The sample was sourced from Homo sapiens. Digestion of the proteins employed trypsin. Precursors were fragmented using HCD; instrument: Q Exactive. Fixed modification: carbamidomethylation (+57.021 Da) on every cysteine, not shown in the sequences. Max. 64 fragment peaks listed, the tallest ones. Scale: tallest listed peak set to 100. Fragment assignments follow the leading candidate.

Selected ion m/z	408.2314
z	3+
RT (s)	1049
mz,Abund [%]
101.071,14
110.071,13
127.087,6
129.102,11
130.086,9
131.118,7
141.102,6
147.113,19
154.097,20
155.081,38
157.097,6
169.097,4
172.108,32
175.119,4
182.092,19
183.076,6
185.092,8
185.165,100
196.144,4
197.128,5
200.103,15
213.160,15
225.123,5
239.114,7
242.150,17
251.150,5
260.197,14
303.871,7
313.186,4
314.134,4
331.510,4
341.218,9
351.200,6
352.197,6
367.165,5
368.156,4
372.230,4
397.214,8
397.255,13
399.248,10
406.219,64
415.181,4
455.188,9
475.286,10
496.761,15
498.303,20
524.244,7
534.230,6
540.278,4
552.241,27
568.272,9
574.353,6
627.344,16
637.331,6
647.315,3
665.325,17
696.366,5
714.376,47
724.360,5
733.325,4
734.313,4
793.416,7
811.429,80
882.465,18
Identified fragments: {"101.071": "immonium Q", "110.071": "immonium H", "129.102": "y1-H2O", "130.086": "y1-NH3", "141.102": "int. AP-CO", "147.113": "y1", "157.097": "int. PS-CO", "169.097": "int. AP", "172.108": "int. QA-CO", "185.092": "int. PS", "185.165": "a2", "200.103": "int. QA", "213.160": "b2", "239.114": "int. TH", "242.150": "int. IQ", "251.150": "int. HI", "260.197": "y2", "313.186": "int. IQA", "314.134": "int. PSE", "341.218": "b3", "352.197": "int. THI", "368.156": "int. ETH", "397.214": "y7-H2O++", "397.255": "y3", "406.219": "y7++", "415.181": "int. PSET", "455.188": "int. SETH", "496.761": "y9-H2O++", "498.303": "y4", "552.241": "int. PSETH", "627.344": "y5", "665.325": "int. PSETHI", "696.366": "y6-H2O", "714.376": "y6", "793.416": "y7-H2O", "811.429": "y7", "882.465": "y8"}
Suggested sequence: VIQAPSETHIK 0.99
Modified residues: none; Molecular formula: C54H91N15O17; Mass error: +0.5 ppm; Matched intensity: 76%; Cleavages seen: 9 of 10; Protein match: Titin (TTN, Q8WZ42); Precursor neutral mass: 1221.672 Da